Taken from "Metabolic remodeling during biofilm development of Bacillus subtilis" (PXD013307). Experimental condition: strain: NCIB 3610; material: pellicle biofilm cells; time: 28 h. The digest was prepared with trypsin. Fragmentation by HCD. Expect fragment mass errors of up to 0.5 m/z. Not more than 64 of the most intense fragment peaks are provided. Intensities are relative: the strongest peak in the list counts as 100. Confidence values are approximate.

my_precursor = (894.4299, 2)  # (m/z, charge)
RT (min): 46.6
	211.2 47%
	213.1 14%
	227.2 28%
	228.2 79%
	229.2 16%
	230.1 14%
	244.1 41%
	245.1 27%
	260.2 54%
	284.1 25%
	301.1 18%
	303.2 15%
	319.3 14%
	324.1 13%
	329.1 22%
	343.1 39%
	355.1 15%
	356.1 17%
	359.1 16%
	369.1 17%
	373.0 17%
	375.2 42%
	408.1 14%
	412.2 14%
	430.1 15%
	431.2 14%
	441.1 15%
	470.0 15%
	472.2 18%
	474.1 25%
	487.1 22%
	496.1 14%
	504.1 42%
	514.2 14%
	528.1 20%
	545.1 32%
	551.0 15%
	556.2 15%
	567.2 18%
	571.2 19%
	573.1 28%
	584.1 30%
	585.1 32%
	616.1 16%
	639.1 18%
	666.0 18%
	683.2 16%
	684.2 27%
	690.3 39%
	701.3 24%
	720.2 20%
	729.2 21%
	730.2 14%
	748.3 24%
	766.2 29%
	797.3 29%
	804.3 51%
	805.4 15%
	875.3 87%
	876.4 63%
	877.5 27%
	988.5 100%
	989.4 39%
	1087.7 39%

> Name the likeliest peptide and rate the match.
VQDENDVLANWEDIK [very high]

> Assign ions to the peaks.
y8 = 988.5 | y7 = 875.3 | b2 = 228.2 | y7 13C = 876.4 | y2 = 260.2 | y6 = 804.3 | b2-NH3 = 211.2 | y3 = 375.2 | y4 = 504.1 | y8 13C = 989.4 | y9 = 1087.7 | y5 = 690.3 | b3 = 343.1 | b6-NH3 = 684.2 | b6 = 701.3 | b4 = 472.2 | b6-H2O = 683.2 | y6 13C = 805.4

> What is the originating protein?
Uncharacterized protein YabN (yabN, P37556), residues 333 to 347.

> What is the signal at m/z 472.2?
Ion: b4. m/z: 472.2. Corresponds to the first 4 residues (VQDE), charge 1+.

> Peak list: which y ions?
y2, y3, y4, y5, y6, y7, y8 and y9.